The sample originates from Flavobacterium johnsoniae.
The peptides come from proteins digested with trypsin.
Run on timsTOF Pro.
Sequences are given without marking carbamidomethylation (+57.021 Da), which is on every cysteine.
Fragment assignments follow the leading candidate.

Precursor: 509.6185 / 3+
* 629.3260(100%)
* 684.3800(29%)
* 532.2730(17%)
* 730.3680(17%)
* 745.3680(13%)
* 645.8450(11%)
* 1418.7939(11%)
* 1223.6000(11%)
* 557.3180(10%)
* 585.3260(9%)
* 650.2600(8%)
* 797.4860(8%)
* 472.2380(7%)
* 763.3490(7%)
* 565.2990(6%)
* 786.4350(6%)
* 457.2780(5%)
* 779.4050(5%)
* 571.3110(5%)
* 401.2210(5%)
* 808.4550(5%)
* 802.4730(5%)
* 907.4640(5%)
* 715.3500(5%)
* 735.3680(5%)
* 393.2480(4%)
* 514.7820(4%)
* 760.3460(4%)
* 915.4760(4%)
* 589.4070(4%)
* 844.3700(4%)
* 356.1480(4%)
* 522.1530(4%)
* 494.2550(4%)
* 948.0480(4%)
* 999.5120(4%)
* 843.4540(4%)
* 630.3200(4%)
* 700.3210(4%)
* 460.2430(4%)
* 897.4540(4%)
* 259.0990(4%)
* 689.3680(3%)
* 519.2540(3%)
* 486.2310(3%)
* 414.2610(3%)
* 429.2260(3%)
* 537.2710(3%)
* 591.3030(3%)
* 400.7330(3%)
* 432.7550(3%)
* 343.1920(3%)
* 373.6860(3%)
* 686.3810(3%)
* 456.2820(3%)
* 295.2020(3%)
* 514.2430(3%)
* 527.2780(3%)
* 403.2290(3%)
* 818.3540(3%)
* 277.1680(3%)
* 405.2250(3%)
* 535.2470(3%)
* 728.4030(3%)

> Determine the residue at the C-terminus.
That is arginine (R).

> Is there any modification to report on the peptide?
No, none to report.

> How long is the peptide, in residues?
The peptide is 13 residues long.

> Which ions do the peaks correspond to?
- 629.3260: y5+
- 532.2730: y4+
- 730.3680: y6+
- 797.4860: b7+
- 472.2380: int. KDVE
- 356.1480: int. PEE
- 843.4540: y7+
- 456.2820: b4+
- 527.2780: y9-H2O++
- 403.2290: y3+

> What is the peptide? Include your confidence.
IVKDVEITPEEVR (0.98)

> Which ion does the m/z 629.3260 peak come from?
The ion observed at m/z 629.3260 is y5+. It represents the last 5 residues (PEEVR), charge 1+.